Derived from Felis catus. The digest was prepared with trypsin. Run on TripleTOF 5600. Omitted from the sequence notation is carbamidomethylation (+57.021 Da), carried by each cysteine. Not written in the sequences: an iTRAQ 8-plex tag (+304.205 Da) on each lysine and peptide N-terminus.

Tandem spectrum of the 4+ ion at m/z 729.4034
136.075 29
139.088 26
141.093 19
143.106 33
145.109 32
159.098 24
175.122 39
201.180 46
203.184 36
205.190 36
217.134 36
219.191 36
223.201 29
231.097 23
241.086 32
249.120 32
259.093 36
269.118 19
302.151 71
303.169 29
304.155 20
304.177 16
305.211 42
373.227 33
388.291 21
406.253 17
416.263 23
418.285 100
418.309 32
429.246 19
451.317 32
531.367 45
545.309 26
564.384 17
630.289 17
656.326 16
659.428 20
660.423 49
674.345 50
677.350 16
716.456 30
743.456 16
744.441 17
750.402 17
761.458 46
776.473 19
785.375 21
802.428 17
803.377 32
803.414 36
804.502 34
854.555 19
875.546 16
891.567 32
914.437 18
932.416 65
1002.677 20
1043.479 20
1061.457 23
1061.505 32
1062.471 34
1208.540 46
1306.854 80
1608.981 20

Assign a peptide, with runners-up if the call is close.
LIETLKPFGVFEEEEELQR
Confidence in the match: 0.99

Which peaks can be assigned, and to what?
y(1)+	175.12
PFG internal	302.15
cleaved tag	305.21
y(3)+	416.26
y(4)+	545.31
y(5)-H2O+	656.33
b(3)+	660.42
y(5)+	674.35
b(4)-H2O+	743.46
b(4)+	761.46
y(6)-H2O+	785.38
y(6)+	803.38
b(9)++	804.50
y(7)-H2O+	914.44
y(7)+	932.42
y(8)-H2O+	1043.48
y(8)+	1061.46
y(9)+	1208.54
b(6)+	1306.85

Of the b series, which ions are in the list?
b3, b4, b6 and b9.

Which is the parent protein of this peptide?
Poly(A) polymerase (PAPOLA, A0ABI7YDZ4), residues 42 to 60; the same sequence is also encoded elsewhere (other genes: 1).